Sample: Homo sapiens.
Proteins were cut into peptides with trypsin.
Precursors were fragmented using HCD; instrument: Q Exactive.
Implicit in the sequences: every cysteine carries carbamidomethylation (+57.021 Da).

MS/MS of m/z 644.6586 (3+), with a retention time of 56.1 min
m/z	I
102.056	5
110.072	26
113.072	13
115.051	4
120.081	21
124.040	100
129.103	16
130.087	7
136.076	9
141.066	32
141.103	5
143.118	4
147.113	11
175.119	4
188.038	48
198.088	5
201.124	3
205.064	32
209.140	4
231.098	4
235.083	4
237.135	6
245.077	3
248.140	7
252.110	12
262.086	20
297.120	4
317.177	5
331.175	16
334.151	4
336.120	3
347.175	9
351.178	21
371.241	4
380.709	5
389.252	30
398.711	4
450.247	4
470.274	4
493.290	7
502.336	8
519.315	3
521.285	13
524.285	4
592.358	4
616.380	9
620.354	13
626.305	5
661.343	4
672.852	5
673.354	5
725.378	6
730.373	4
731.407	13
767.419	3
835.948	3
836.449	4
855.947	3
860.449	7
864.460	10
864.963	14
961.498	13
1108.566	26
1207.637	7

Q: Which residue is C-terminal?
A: Residue: lysine (K).

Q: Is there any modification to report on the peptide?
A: Yes, it is modified: oxidation on M2 and a diglycine remnant of ubiquitin on K15.

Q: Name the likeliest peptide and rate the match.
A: GM[Oxidation]GLVNHVFTEDNLK[GG]K
ID confidence: high, 99%

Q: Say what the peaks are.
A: y1 147.113; y2 389.252; y3 502.336; y4 616.380; y5 731.407; y6 860.449; y7 961.498; y8 1108.566; y9 1207.637; y10^2+ 672.852; y13^2+ 835.948; y14^2+ 864.460; b2 205.064; b3 262.086; y1-H2O 129.103; y1-NH3 130.087; y2-H2O 371.241; y14-NH3^2+ 855.947; b2-CH4SO 141.066; b3-CH4SO 198.088; b6-CH4SO 524.285; b7-CH4SO 661.343; int(VNH) 351.178; int(VNHV) 450.247; int(NLK[GG]) 470.274; E immonium 102.056; H immonium 110.072; F immonium 120.081; y10^2+ isotope 673.354; y13^2+ isotope 836.449; y14^2+ isotope 864.963

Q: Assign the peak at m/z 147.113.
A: The peak at m/z 147.113 is assigned to y1, which represents the last residue (K), charge 1+.

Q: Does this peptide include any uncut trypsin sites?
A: No, none.

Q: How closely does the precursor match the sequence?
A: Using the theoretical m/z of 644.6596, one obtains an error of -1.6 ppm.